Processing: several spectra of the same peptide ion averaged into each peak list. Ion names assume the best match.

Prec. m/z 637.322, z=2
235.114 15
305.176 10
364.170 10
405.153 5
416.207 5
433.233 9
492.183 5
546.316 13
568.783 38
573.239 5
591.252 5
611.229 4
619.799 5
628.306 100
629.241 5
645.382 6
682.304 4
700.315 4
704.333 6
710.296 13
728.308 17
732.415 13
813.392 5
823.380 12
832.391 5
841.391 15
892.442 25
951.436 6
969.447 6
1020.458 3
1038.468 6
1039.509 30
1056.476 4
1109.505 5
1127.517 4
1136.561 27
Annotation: y3 = 305.176, y4 = 433.233, y5 = 546.316, y6 = 645.382, y7 = 732.415, y8 = 892.442, y9 = 1039.509, y10 = 1136.561, y10 2+ = 568.783, b2 = 235.114, b5 = 629.241, b6 = 728.308, b7 = 841.391, b8 = 969.447, b9 = 1056.476, b10 = 1127.517, y4-NH3 = 416.207, b3-H2O = 364.170, b5-H2O = 611.229, b6-H2O = 710.296, b7-H2O = 823.380, b8-H2O = 951.436, b9-H2O = 1038.468, b10-H2O = 1109.505, a6 = 700.315, a7 = 813.392, precursor-H2O 2+ = 628.306, internal PFC[Carbamidomethyl] = 405.153, internal PFC[Carbamidomethyl]S = 492.183, internal PFC[Carbamidomethyl]SV = 591.252, internal PFC[Carbamidomethyl]SVL = 704.333
Hits:
- HPFC[Carbamidomethyl]SVLQSAK | very strong
Intensity explained: 95%; Bond coverage: 10 of 10; Order not fixed by the main ion series: none

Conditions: The specimen is from Zea mays. Acquired with CID fragmentation.